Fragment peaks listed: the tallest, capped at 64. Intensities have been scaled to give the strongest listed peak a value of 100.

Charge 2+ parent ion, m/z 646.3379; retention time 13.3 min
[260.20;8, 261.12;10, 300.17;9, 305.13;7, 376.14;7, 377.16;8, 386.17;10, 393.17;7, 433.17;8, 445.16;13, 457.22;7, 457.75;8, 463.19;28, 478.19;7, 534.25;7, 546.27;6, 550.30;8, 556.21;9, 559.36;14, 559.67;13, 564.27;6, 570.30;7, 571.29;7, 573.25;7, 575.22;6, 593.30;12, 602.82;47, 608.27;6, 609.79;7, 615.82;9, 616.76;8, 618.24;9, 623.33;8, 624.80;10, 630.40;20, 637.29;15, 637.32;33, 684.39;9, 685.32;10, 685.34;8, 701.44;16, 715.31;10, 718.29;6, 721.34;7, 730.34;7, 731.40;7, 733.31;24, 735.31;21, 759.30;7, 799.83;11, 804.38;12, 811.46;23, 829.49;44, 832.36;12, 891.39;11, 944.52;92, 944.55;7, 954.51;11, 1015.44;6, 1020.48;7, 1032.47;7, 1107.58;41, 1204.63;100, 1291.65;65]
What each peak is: 260.20 [y2]; 261.12 [int. PY]; 300.17 [int. WI]; 386.17 [int. DQAA]; 457.22 [int. QAAW]; 463.19 [b4]; 478.19 [int. YDQA]; 559.36 [y4]; 602.82 [y10^2+]; 630.40 [y5]; 637.32 [parent-H2O^2+]; 701.44 [y6]; 715.31 [b7-H2O]; 733.31 [b7]; 829.49 [y7]; 944.52 [y8]; 1015.44 [b9-NH3]; 1032.47 [b9]; 1107.58 [y9]; 1204.63 [y10]
Proposed peptide: SPYDQAAWILK (99%)
Chemical formula: C61H90N14O17; Bonds covered: 8 of 10; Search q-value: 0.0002; Source protein: Isoform 2 of Tetratricopeptide repeat protein 8 (Ttc8, Q8VD72-2); Position in protein: 34-44; Residues whose order the peaks leave open: W8-I9, L10-K11

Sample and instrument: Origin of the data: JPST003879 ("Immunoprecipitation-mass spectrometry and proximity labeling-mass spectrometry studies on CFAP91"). The sample was taken from Mus musculus. Experimental condition: method: nanoLC-MS/MS, timsTOF Pro. Digestion was done with trypsin.